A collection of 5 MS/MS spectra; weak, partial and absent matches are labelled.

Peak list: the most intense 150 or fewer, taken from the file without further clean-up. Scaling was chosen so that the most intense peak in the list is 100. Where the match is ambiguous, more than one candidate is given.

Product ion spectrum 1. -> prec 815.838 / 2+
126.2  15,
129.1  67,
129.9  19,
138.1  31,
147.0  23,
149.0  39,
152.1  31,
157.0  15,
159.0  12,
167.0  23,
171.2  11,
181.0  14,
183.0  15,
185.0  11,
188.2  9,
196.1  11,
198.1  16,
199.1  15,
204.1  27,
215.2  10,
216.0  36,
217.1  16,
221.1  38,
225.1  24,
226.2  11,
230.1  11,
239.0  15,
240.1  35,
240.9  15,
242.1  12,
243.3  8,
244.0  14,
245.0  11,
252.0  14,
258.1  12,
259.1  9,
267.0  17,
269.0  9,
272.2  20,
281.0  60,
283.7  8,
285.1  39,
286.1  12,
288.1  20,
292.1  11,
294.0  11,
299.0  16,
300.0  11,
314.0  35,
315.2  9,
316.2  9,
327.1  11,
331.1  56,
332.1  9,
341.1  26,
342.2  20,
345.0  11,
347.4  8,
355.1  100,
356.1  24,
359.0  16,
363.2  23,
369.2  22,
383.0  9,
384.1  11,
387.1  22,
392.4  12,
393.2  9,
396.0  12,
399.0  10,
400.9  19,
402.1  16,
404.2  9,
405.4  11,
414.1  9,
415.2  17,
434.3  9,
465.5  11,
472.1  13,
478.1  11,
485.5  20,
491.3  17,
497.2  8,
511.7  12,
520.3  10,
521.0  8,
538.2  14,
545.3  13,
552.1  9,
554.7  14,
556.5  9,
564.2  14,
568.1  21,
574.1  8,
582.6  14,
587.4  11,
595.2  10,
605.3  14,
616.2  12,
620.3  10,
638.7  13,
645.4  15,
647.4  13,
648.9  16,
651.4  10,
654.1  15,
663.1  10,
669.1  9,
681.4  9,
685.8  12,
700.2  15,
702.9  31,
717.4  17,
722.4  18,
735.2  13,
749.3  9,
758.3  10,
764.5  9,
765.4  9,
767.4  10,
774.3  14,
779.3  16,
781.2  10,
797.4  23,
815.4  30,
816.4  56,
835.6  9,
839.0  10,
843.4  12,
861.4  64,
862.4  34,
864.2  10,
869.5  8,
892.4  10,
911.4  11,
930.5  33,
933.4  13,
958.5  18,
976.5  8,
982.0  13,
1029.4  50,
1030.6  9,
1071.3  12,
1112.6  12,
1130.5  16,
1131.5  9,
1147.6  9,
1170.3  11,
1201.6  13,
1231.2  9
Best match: unknown
Measured neutral mass: 1629.661 Da

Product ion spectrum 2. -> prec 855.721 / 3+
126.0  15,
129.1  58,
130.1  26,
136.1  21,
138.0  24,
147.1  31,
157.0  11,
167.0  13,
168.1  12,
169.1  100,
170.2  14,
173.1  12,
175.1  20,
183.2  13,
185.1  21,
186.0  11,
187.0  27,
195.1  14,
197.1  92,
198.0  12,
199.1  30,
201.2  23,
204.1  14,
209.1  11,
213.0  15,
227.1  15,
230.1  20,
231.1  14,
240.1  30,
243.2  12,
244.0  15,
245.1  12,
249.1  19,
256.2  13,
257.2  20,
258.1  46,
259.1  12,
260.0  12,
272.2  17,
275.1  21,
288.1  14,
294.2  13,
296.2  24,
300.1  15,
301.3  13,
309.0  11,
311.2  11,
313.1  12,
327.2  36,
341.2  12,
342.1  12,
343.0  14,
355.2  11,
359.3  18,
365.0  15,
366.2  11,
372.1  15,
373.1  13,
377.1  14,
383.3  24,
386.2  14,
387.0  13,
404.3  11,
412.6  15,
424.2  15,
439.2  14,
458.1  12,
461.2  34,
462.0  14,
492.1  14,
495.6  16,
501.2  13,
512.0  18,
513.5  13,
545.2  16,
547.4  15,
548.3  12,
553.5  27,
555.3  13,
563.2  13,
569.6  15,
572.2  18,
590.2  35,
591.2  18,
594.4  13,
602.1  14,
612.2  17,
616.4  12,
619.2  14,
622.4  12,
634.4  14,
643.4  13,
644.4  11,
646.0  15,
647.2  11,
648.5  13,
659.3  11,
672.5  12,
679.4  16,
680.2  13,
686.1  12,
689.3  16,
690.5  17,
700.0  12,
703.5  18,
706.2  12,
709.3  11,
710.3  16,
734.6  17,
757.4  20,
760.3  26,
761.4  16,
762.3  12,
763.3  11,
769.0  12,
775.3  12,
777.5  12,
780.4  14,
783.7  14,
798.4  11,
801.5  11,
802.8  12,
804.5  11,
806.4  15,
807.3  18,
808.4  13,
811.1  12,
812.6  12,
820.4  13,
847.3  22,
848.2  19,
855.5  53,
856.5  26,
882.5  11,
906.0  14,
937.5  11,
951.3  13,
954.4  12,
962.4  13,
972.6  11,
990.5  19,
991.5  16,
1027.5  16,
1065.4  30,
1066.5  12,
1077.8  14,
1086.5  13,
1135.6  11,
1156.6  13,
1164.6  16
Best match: VPVPTKPESS[Phospho]PSDVCDSAVEGEQK [medium, 70%] / VPVPTKPES[Phospho]SPSDVCDSAVEGEQK [very low, 15%] / VPVPTKPESSPS[Phospho]DVCDSAVEGEQK [very low, 10%]
Localization is not certain.
Protein: Jouberin (Ahi1, Q8K3E5); Species: Mus musculus; Measured neutral mass: 2564.141 Da
Annotated peaks for the first candidate: {"129.1": "y1-H2O", "147.1": "y1", "169.1": "a2", "197.1": "b2", "258.1": "y2-NH3", "275.1": "y2", "296.2": "b3", "386.2": "y3-H2O", "461.2": "y4", "462.0": "y4 M+1", "572.2": "y5-H2O", "590.2": "y5", "591.2": "y5 M+1", "622.4": "b6", "689.3": "y6", "760.3": "y7", "761.4": "y7 M+1", "847.3": "y8", "962.4": "y9", "1065.4": "y10", "1066.5": "y10 M+1", "1135.6": "y21²⁺"}

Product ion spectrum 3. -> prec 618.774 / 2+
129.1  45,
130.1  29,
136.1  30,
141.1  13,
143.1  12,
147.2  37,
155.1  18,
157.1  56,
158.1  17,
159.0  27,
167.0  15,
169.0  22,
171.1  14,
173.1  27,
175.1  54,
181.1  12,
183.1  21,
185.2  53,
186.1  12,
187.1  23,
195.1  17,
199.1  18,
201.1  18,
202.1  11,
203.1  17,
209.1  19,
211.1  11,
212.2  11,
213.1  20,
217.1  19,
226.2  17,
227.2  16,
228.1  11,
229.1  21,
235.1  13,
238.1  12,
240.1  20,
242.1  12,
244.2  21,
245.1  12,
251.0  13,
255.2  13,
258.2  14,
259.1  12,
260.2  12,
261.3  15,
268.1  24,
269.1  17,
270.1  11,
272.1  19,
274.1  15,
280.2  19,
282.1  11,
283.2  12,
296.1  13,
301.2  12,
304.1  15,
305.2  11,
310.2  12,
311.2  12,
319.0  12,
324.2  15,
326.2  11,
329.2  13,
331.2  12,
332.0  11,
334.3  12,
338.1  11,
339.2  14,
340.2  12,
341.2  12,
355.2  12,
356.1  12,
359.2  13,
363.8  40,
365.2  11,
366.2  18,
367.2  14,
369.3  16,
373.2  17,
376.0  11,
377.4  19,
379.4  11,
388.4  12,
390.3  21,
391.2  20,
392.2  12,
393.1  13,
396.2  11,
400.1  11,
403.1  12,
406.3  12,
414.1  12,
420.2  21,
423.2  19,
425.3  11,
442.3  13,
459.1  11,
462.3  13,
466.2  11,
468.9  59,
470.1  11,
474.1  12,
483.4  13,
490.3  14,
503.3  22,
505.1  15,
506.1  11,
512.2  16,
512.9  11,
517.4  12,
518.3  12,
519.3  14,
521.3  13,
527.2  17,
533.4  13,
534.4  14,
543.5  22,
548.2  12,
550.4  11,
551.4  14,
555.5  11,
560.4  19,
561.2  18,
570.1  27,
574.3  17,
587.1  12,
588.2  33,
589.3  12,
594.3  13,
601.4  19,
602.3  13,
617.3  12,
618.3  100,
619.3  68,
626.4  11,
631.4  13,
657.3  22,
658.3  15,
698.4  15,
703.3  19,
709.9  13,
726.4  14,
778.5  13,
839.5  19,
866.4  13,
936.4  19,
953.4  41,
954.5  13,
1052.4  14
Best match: DSPIS[Phospho]PHFTR [fairly high, 95%]
Chemical formula: C51H78N15O19P; Explained intensity: 13%; Protein: Lipopolysaccharide-responsive and beige-like anchor protein (Lrba, Q9ESE1); Species: Mus musculus; Measured neutral mass: 1235.533 Da
Annotated peaks: {"157.1": "y1-H2O", "175.1": "y1 or a2", "185.2": "b2-H2O", "203.1": "b2", "272.1": "a3", "282.1": "b3-H2O", "423.2": "y3", "560.4": "y4", "570.1": "precursor-H3PO4²⁺", "657.3": "y5", "726.4": "y6-H3PO4", "839.5": "y7-H3PO4", "936.4": "y8-H3PO4"}

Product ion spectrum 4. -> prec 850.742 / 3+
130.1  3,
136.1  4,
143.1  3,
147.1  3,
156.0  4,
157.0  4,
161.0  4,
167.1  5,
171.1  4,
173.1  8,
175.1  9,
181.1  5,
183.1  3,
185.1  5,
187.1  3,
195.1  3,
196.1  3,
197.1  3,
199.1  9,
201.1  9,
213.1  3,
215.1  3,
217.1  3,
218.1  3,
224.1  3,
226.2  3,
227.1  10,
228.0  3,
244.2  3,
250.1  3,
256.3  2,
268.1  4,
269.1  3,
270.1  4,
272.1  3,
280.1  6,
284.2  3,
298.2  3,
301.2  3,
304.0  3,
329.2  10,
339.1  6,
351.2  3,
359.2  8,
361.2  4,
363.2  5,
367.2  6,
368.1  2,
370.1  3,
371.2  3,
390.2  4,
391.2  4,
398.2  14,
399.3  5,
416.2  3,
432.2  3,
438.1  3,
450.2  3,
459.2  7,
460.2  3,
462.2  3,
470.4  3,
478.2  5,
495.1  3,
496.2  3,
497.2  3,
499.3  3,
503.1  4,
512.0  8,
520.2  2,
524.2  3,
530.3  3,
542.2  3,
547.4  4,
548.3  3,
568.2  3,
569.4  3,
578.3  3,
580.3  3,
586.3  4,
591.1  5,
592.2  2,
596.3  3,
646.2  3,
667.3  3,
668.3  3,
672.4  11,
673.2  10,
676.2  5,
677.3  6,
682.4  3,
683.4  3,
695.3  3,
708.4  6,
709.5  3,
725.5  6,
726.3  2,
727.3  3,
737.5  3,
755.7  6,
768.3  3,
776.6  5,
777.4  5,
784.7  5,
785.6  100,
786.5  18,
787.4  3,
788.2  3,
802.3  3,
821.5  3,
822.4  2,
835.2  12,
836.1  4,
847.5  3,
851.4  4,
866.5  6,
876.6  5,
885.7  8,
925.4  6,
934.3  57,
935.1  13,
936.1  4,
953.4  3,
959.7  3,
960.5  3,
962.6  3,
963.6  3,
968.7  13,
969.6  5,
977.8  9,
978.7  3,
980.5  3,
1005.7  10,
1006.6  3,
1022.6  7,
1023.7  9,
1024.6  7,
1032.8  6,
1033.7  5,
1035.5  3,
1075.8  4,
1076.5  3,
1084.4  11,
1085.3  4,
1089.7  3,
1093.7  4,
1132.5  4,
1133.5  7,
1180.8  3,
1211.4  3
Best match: TSPCQS[Phospho]PTVPEYSAPSLPIRPSR [low, 60%] / TS[Phospho]PCQSPTVPEYSAPSLPIRPSR [very low, 30%]
Localization is not certain.
Protein: Synaptojanin-1 (Synj1, Q8CHC4); Species: Mus musculus; Measured neutral mass: 2549.204 Da
Annotated peaks for the first candidate: {"136.1": "immonium Y", "175.1": "y1", "359.2": "y3", "512.0": "y9²⁺", "672.4": "y12²⁺", "725.5": "y6", "726.3": "y6 M+1", "785.6": "y14²⁺", "835.2": "y15²⁺", "934.3": "y17²⁺", "968.7": "y18-H3PO4²⁺", "1005.7": "y9-NH3", "1006.6": "y9-NH3 M+1", "1022.6": "y9", "1084.4": "y20-H3PO4²⁺", "1093.7": "y10", "1180.8": "y11"}

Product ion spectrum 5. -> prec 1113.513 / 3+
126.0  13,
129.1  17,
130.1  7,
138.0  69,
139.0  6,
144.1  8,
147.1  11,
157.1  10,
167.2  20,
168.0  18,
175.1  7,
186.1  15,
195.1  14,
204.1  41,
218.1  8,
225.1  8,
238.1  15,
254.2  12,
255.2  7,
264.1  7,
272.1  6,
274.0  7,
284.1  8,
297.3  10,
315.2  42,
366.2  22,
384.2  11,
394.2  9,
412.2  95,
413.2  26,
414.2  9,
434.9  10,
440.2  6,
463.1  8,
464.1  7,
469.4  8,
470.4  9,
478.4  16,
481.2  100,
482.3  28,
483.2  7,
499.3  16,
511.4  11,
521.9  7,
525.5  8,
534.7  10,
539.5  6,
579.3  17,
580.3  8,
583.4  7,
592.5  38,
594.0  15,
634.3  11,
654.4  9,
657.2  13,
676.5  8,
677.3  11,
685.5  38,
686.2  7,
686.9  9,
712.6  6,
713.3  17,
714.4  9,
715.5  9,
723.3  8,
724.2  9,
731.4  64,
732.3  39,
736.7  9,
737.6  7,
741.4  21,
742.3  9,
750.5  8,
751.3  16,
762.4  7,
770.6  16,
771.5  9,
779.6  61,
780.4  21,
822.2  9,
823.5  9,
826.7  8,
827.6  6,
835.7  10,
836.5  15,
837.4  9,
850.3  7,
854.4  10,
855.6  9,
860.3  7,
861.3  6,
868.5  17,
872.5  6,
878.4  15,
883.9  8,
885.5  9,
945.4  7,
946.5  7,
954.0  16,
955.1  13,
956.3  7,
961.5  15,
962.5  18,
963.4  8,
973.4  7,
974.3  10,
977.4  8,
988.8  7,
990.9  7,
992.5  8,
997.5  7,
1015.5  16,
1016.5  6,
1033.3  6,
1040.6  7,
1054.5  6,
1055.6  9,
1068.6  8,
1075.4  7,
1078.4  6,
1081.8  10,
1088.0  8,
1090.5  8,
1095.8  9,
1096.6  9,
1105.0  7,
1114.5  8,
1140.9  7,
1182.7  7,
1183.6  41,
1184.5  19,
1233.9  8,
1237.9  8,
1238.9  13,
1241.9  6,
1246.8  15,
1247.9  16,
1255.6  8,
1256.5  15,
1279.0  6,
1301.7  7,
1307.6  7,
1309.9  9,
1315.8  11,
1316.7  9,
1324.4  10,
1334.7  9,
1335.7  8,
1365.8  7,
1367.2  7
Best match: KAPSPIHETATNSHVLGMGEDLS[Phospho]HDNTFPR [fairly high, 90%] / KAPSPIHETATNSHVLGMGEDLSHDNT[Phospho]FPR [very low, 10%]
Localization is not certain.
Chemical formula: C139H217N42O50PS; Explained intensity: 31%; Measured neutral mass: 3337.517 Da
Annotated peaks for the first candidate: {"157.1": "y1-H2O", "175.1": "y1", "254.2": "y2-H2O", "272.1": "y2", "297.3": "b3", "366.2": "b4-H2O or b7²⁺", "384.2": "b4", "481.2": "b5", "482.3": "b5 M+1", "592.5": "y10-H3PO4²⁺", "634.3": "y5", "685.5": "y12-H3PO4²⁺", "731.4": "b7", "732.3": "b7 M+1", "779.6": "y14-H3PO4²⁺", "961.5": "b9", "997.5": "y18-H3PO4²⁺", "1015.5": "b10-NH3", "1016.5": "b10-NH3 M+1", "1054.5": "y19-H3PO4²⁺", "1068.6": "y9-H3PO4", "1105.0": "y20-H3PO4²⁺", "1183.6": "y10-H3PO4", "1184.5": "y10-H3PO4 M+1", "1246.8": "b24-H3PO4²⁺", "1255.6": "y23-H3PO4²⁺", "1334.7": "b13", "1335.7": "b13 M+1"}

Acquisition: Sample source (organism): Mus musculus. Acquired on Orbitrap Fusion Lumos. Fragment masses are of low resolution, good to about 0.5 m/z.